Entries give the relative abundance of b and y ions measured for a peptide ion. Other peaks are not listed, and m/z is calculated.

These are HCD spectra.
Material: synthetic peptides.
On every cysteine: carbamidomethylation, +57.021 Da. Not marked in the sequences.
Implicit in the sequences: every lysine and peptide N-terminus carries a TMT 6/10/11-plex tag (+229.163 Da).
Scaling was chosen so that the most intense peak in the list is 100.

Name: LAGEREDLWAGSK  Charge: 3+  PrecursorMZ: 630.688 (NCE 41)
343.254	35	b1
376.276	29	y1
378.732	18	b5++
414.291	21	b2
443.253	7	b6++
463.308	17	y2
471.313	11	b3
500.767	100	b7++
520.329	54	y3
557.309	7	b8++
591.366	50	y4
600.355	17	b4
645.854	6	y9++
650.348	6	b9++
685.867	3	b10++
738.886	2	y11++
757.894	1	b12++
774.404	8	y12++
777.446	16	y5
885.499	1	b6
890.530	13	y6
1000.526	8	b7
1005.557	3	y7
1113.610	2	b8
1134.599	2	y8

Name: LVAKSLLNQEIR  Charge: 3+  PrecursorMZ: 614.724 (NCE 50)
175.119	100	y1
288.203	68	y2
343.254	81	b1
417.246	4	y3
435.812	20	b4++
442.323	44	b2
479.328	47	b5++
513.360	24	b3
535.871	26	b6++
545.304	13	y4
592.413	9	b7++
649.434	10	b8++
659.347	8	y5
772.431	8	y6
972.547	13	y8

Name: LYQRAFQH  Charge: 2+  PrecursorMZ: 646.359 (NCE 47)
156.077	100	y1
284.135	3	y2
343.254	64	b1
395.742	18	b4++
431.204	35	y3
431.261	3	b5++
502.241	17	y4
506.318	56	b2
634.376	30	b3
949.464	4	y7
1008.583	3	b6